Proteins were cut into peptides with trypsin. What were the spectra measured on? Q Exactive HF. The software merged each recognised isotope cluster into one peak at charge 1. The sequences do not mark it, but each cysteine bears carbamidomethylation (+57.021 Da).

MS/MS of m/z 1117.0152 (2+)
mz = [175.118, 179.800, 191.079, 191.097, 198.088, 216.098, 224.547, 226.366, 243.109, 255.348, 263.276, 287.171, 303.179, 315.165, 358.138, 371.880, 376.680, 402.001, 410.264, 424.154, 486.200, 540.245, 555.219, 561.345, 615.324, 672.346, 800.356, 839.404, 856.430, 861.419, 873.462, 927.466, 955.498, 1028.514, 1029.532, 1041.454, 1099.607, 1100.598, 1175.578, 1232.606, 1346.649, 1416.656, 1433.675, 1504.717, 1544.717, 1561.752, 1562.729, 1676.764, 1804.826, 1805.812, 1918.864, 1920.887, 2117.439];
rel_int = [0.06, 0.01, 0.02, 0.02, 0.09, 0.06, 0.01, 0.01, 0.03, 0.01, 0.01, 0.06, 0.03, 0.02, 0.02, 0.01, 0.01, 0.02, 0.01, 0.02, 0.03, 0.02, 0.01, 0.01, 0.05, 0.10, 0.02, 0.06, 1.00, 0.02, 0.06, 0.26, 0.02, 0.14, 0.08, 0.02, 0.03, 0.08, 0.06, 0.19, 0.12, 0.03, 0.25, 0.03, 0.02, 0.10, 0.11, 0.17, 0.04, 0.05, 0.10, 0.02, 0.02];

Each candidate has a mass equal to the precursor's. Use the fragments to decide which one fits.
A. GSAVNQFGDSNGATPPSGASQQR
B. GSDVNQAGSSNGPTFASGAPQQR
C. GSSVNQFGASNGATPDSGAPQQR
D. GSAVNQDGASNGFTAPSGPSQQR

Option D. Matches (b and y ions) = 9 for A, 4 for B, 2 for C and 19 for D.

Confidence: 0.99
Marked peaks: y1 at 175.118, y2 at 303.179, y5 at 615.324, y6 at 672.346, y8 at 856.430, y9 at 927.466, y10 at 1028.514, y11 at 1175.578, y12 at 1232.606, y13 at 1346.649, y14 at 1433.675, y15 at 1504.717, y16 at 1561.752, y17 at 1676.764, y18 at 1804.826, y19 at 1918.864, b3 at 216.098, b4 at 315.165, b9 at 800.356, y8-NH3 at 839.404, y14-NH3 at 1416.656, y16-NH3 at 1544.717, b3-H2O at 198.088, b6-NH3 at 540.245, a4 at 287.171, internal-NQ at 243.109, internal-NQD at 358.138